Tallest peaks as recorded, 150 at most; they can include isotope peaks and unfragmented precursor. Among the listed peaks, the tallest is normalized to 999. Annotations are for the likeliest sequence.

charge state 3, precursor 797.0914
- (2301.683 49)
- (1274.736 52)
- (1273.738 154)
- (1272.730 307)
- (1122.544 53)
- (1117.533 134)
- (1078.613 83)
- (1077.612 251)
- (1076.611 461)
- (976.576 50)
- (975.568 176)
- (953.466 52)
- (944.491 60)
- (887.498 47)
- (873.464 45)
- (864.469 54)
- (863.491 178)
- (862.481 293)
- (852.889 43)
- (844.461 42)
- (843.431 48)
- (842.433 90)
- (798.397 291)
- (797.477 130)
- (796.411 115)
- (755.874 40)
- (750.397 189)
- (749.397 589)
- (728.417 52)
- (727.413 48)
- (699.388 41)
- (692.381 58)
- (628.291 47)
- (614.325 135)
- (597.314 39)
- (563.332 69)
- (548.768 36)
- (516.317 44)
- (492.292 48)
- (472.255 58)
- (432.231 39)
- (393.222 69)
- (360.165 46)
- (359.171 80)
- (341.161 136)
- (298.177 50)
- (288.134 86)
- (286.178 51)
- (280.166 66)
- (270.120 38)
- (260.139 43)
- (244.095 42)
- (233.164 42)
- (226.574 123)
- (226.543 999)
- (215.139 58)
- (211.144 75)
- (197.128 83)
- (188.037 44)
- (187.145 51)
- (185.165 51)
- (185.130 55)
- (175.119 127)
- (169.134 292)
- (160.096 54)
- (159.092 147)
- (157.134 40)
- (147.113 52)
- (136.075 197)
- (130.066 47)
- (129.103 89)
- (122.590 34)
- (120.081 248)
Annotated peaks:
120.081,immonium F
157.134,AI-CO internal
159.092,immonium W
169.134,PV-CO internal
175.119,y_1
185.130,AI internal
187.145,TL-CO internal
197.128,PV internal
215.139,TL internal
244.095,DAG internal
260.139,a_2
270.120,b_2-H2O
280.166,PVT-H2O internal
286.178,TAI internal
288.134,b_2
298.177,PVT internal
341.161,b_3-H2O
359.171,b_3
393.222,y_3
472.255,b_4
492.292,y_4
563.332,y_5
614.325,b_6
692.381,y_6
727.413,b_7
749.397,y_7
750.397,y_7 13C
842.433,b_8
843.431,b_8 13C
844.461,y_8-H2O
862.481,y_8
863.491,y_8 13C
975.568,y_9
976.576,y_9 13C
1076.611,y_10
1077.612,y_10 13C
1078.613,y_10 13C2
1117.533,b_11
1272.730,y_12
1273.738,y_12 13C
1274.736,y_12 13C2
Rank 1: WTAIAALDAGM[+15.9949]PVTLIGEAVFAR
Confidence in the match: near certain
Other possibilities: n/a
Chemical formula: C109H173N27O31S; Precursor mass error: +0.5 ppm; Cleavages seen: 16 of 22; Neutral mass: 2388.252 Da; Stretches of unproven order: W1-T2, A9-M11, P12-V13, F21-A22

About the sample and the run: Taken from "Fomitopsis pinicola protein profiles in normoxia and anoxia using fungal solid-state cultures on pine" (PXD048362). The sample derives from Fomitopsis pinicola. Enzyme: trypsin. The spectra were recorded on Orbitrap Exploris 480.